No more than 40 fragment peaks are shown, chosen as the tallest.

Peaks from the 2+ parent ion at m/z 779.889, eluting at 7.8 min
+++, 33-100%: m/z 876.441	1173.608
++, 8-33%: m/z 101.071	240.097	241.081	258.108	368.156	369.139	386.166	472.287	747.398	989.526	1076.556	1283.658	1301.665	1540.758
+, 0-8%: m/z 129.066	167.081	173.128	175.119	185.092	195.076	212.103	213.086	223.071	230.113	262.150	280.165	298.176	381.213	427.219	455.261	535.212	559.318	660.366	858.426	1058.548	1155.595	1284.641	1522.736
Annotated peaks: {"175.119": "y(1) +R", "262.150": "y(2) +S", "472.287": "y(4) +PI", "559.318": "y(5) +S", "660.366": "y(6) +T", "747.398": "y(7) +S", "876.441": "y(8) +E", "989.526": "y(9) +I", "1076.556": "y(10) +S", "1173.608": "y(11) +P", "1301.665": "y(12) +Q", "258.108": "b(2) +QE", "386.166": "b(3) +Q", "455.261": "y(4)-NH3", "858.426": "y(8)-H2O", "1058.548": "y(10)-H2O", "1155.595": "y(11)-H2O", "1283.658": "y(12)-H2O", "1284.641": "y(12)-NH3", "240.097": "b(2)-H2O", "241.081": "b(2)-NH3", "368.156": "b(3)-H2O", "369.139": "b(3)-NH3", "101.071": "a(1)", "230.113": "a(2)", "167.081": "int. PS-H2O", "185.092": "int. PS", "280.165": "int. PSI-H2O", "298.176": "int. PSI", "427.219": "int. PSIE"}
Best hit: QEQPSIESTSPISR
Est. probability: 0.99
Could also be: none found
Mods: none | Elemental formula: C64H107N19O26 | Theoretical neutral mass: 1557.7635 Da | Bonds covered: 11 of 13 | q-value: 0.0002 | Order taken from the database: Q1-E2, P11-I12

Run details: Digestion enzyme: trypsin. Data were collected on Orbitrap Fusion Lumos.